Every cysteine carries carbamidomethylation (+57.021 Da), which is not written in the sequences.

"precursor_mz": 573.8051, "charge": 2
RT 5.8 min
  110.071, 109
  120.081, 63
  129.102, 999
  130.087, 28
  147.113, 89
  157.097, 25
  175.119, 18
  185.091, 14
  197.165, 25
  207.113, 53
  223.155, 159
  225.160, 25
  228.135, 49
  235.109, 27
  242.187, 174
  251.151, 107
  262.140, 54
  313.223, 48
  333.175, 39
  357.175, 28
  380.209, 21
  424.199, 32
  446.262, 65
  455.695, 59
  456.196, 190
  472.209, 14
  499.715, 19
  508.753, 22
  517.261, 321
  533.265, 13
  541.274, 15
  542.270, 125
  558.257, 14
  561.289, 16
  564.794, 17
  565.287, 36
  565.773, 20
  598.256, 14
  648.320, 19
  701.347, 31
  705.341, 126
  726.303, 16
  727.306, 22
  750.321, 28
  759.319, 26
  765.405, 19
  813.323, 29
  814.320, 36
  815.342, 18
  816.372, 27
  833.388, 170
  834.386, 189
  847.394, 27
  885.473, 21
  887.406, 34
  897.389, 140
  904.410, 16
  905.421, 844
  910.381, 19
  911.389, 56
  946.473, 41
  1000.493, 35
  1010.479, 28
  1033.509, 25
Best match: LKAEGSDLADK (prob. 99%)
Modified residues: none
Formula: C48H83N13O19
Precursor error: +2.5 ppm
Explained intensity: 63%
Bond coverage: 10 of 10
Marked peaks: 129.102 -> y1-H2O | 905.421 -> y9 | 517.261 -> y10++ | 834.386 -> y8 | 242.187 -> b2 | 705.341 -> y7 | 147.113 -> y1 | 446.262 -> y4 | 262.140 -> y2 | 313.223 -> b3 | 333.175 -> y3 | 565.287 -> prec-NH3++ | 1000.493 -> b10 | 887.406 -> y9-H2O | 701.347 -> b7 | 130.087 -> y1-NH3 | 816.372 -> y8-H2O | 1033.509 -> y10 | 225.160 -> b2-NH3 | 508.753 -> y10-NH3++ | 885.473 -> b9 | 648.320 -> y6 | 564.794 -> prec-H2O++ | 561.289 -> y5

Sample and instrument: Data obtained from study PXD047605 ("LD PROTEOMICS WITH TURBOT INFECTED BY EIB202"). The material is from Scophthalmus maximus. Sample details: material: liver lipid droplets; time: 48 hours post-injection; treatment: PBS injection (control). The digesting enzyme was trypsin. The measurements used Q Exactive HF as the mass spectrometer and HCD for fragmentation.